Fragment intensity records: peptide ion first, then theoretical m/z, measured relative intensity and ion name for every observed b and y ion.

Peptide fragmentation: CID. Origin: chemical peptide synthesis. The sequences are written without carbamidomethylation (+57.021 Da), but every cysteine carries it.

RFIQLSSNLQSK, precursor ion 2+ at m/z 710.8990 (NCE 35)
234.1448 18 y(2)
304.1768 4 b(2)
362.2034 7 y(3)
373.2214 4 b(6)^2
416.7374 4 b(7)^2
417.2609 18 b(3)
473.7589 5 b(8)^2
475.2875 11 y(4)
502.7722 4 y(9)^2
530.3009 40 b(9)^2
545.3195 33 b(4)
559.3142 4 y(10)^2
589.3304 11 y(5)
594.3302 5 b(10)^2
632.8484 4 y(11)^2
637.8462 5 b(11)^2
658.4035 51 b(5)
676.3624 18 y(6)
745.4355 28 b(6)
763.3945 28 y(7)
832.4676 18 b(7)
876.4785 14 y(8)
946.5105 47 b(8)
1004.5371 7 y(9)
1059.5946 72 b(9)
1117.6212 5 y(10)
1187.6531 100 b(10)
1264.6896 7 y(11)
1274.6852 30 b(11)

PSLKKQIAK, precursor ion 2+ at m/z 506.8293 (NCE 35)
147.1128 6 y(1)
185.0921 15 b(2)
218.1499 19 y(2)
298.1761 15 b(3)
331.2340 15 y(3)
341.7159 4 b(6)^2
358.2449 9 y(6)^2
398.2580 13 b(7)^2
414.7869 45 y(7)^2
426.2711 30 b(4)
433.7766 68 b(8)^2
458.3029 100 y(8)^2
459.2926 26 y(4)
554.3661 15 b(5)
587.3875 74 y(5)
682.4246 21 b(6)
715.4825 49 y(6)
795.5087 43 b(7)
828.5665 36 y(7)
866.5458 72 b(8)
915.5986 17 y(8)

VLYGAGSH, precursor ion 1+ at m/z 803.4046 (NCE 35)
243.1088 4 y(2)
300.1302 19 y(3)
371.1674 11 y(4)
376.2231 2 b(3)
428.1888 46 y(5)
433.2445 2 b(4)
504.2816 6 b(5)
561.3031 10 b(6)
591.2521 100 y(6)
648.3351 25 b(7)
704.3362 11 y(7)

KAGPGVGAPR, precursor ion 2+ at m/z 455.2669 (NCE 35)
175.1190 11 y(1)
200.1394 12 b(2)
255.6554 9 b(6)^2
257.1608 6 b(3)
272.1717 15 y(2)
278.6637 1 y(6)^2
284.1661 3 b(7)^2
319.6847 2 b(8)^2
327.1901 17 y(7)^2
343.2088 5 y(3)
354.2136 8 b(4)
355.7008 15 y(8)^2
368.2110 3 b(9)^2
391.2194 7 y(9)^2
400.2303 65 y(4)
411.2350 6 b(5)
499.2987 11 y(5)
510.3035 17 b(6)
556.3202 14 y(6)
567.3250 7 b(7)
638.3621 11 b(8)
653.3729 39 y(7)
710.3944 100 y(8)
735.4148 2 b(9)
781.4315 90 y(9)

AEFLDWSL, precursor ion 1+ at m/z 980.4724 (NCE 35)
348.1554 3 b(3)
405.2133 2 y(3)
461.2395 3 b(4)
520.2402 3 y(4)
576.2664 15 b(5)
633.3243 4 y(5)
762.3457 100 b(6)
780.3926 11 y(6)
849.3777 61 b(7)

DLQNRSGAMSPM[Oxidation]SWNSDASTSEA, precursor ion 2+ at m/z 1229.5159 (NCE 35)
494.2093 1 y(5)
627.3209 5 b(5)
652.7897 2 b(12)^2
714.3529 4 b(6)
771.3744 3 b(7)
842.4115 18 b(8)
846.3669 2 b(15)^2
973.4520 100 b(9)
982.9149 2 b(18)^2
1051.4312 3 y(20)^2
1076.9547 2 b(20)^2
1115.4604 4 y(21)^2
1154.4596 4 y(11)
1172.0024 1 y(22)^2
1304.5721 5 b(12)
1485.5798 54 y(14)
1616.6204 10 y(15)
1687.6575 2 y(16)
1691.7264 3 b(15)
1744.6788 3 y(17)
1831.7109 1 y(18)
1964.8225 3 b(18)
1987.8120 1 y(19)

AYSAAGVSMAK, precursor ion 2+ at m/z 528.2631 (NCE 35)
218.1499 2 y(2)
235.1077 24 b(2)
322.1397 10 b(3)
349.1904 8 y(3)
393.1768 6 b(4)
411.2129 6 y(9)^2
436.2224 33 y(4)
464.2140 25 b(5)
492.7446 6 y(10)^2
535.2908 8 y(5)
592.3123 63 y(6)
620.3038 20 b(7)
663.3494 37 y(7)
707.3359 6 b(8)
734.3865 20 y(8)
821.4186 100 y(9)
838.3763 2 b(9)
909.4135 6 b(10)

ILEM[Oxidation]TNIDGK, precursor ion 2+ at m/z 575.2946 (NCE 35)
204.1343 13 y(2)
227.1754 25 b(2)
319.1612 25 y(3)
356.2180 9 b(3)
397.6893 2 y(7)^2
432.2453 11 y(4)
462.2106 33 y(8)^2
503.2534 13 b(4)
518.7526 47 y(9)^2
546.2882 22 y(5)
604.3011 4 b(5)
647.3359 18 y(6)
718.3440 9 b(6)
794.3713 29 y(7)
831.4280 13 b(7)
923.4139 100 y(8)
946.4550 18 b(8)
1003.4765 5 b(9)
1036.4979 9 y(9)

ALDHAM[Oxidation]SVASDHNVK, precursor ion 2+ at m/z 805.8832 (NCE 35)
300.1554 2 b(3)
360.2242 7 y(3)
421.1973 2 b(8)^2
437.2143 15 b(4)
497.2831 41 y(4)
500.2318 11 b(10)^2
508.2514 24 b(5)
587.7797 13 y(11)^2
612.3100 20 y(5)
626.2748 15 b(12)^2
655.2868 15 b(6)
656.3091 87 y(12)^2
683.2962 20 b(13)^2
699.3420 24 y(6)
713.8226 13 y(13)^2
732.8304 100 b(14)^2
742.3188 50 b(7)
770.3792 41 y(7)
841.3873 15 b(8)
869.4476 13 y(8)
912.4244 9 b(9)
956.4796 28 y(9)
1103.5150 28 y(10)
1114.4834 52 b(11)
1174.5521 33 y(11)
1365.5852 13 b(13)
1464.6536 4 b(14)

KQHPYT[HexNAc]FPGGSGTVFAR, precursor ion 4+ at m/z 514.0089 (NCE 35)
175.1190 1 y(1)
197.1159 2 y(3)^2
246.1561 7 y(2)
257.1608 1 b(2)
297.1739 2 y(5)^2
325.6847 3 y(6)^2
327.6715 2 b(5)^2
369.2007 2 y(7)^2
393.2245 61 y(3)
394.2197 18 b(3)
397.7114 1 y(8)^2
426.2221 1 y(9)^2
439.5472 4 b(10)^3
468.5579 5 b(11)^3
487.5650 4 b(12)^3
491.2725 2 b(4)
492.2929 18 y(4)
548.2827 100 y(11)^2
553.2693 1 b(7)^2
554.2704 27 b(14)^3
593.3406 3 y(5)
599.6249 3 y(15)^3
601.7957 2 b(8)^2
603.2932 2 b(15)^3
626.9722 1 b(16)^3
630.3064 4 b(9)^2
650.3621 2 y(6)
654.3358 1 b(5)
658.8171 4 b(10)^2
702.3331 6 b(11)^2
730.8439 9 b(12)^2
781.3677 27 b(13)^2
830.4043 3 y(14)^2

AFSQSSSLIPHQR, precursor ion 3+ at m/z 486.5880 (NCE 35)
219.1128 10 b(2)
220.6219 2 y(3)^2
269.1483 8 y(4)^2
306.1448 2 b(3)
325.6903 3 y(5)^2
425.7483 2 y(7)^2
434.2034 2 b(4)
469.2643 30 y(8)^2
512.7803 16 y(9)^2
521.2354 2 b(5)
537.2892 13 y(4)
576.8096 8 y(10)^2
578.2933 1 b(11)^2
608.2675 2 b(6)
620.3256 100 y(11)^2
693.8599 2 y(12)^2
808.3835 2 b(8)

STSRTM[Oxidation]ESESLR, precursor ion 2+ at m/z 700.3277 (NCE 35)
288.2030 4 y(2)
340.6552 1 b(6)^2
375.2350 67 y(3)
405.1765 6 b(7)^2
432.2201 17 b(4)
448.6925 11 b(8)^2
484.7213 3 y(8)^2
504.2776 11 y(4)
513.2139 3 b(9)^2
533.2678 4 b(5)
556.7299 4 b(10)^2
562.7719 3 y(9)^2
591.3097 100 y(5)
606.2879 8 y(10)^2
656.8117 6 y(11)^2
680.3032 12 b(6)
720.3522 10 y(6)
809.3458 51 b(7)
867.3876 10 y(7)
896.3778 4 b(8)
968.4354 22 y(8)
1025.4204 61 b(9)
1112.4524 12 b(10)
1225.5365 29 b(11)

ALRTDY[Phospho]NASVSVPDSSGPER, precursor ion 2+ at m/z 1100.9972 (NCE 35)
341.2296 3 b(3)
401.2143 3 y(3)
442.2773 2 b(4)
458.2358 5 y(4)
545.2678 4 y(5)
557.3042 23 b(5)
586.2608 5 b(10)^2
632.2998 82 y(6)
747.3268 3 y(7)
800.3339 2 b(6)
822.8487 1 y(15)^2
828.8669 2 b(15)^2
844.3795 100 y(8)
872.3829 1 b(16)^2
914.3768 5 b(7)
930.8860 1 y(17)^2
943.4479 13 y(9)
985.4139 10 b(8)
1008.9366 8 y(18)^2
1013.9413 4 b(19)^2
1030.4800 45 y(10)
1065.4786 6 y(19)^2
1072.4459 2 b(9)
1129.5483 7 y(11)
1171.5143 11 b(10)
1216.5804 7 y(12)
1258.5464 2 b(11)
1287.6176 5 y(13)
1357.6147 20 b(12)
1401.6605 3 y(14)
1454.6675 2 b(13)
1569.6945 39 b(14)
1644.6901 16 y(15)
1656.7266 1 b(15)
1759.7170 1 y(16)
1860.7648 5 y(17)

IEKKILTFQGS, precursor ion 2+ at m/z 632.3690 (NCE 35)
243.1339 13 b(2)
291.1299 13 y(3)
371.2289 8 b(3)
413.7735 3 b(7)^2
438.1983 13 y(4)
447.2582 2 y(8)^2
487.3077 2 b(8)^2
499.3239 13 b(4)
511.3057 100 y(9)^2
539.2460 36 y(5)
551.3370 50 b(9)^2
575.8270 15 y(10)^2
579.8477 26 b(10)^2
612.4079 43 b(5)
652.3301 17 y(6)
725.4920 66 b(6)
765.4141 12 y(7)
826.5397 29 b(7)
893.5091 23 y(8)
973.6081 24 b(8)
1021.6041 29 y(9)
1101.6666 2 b(9)
1150.6466 2 y(10)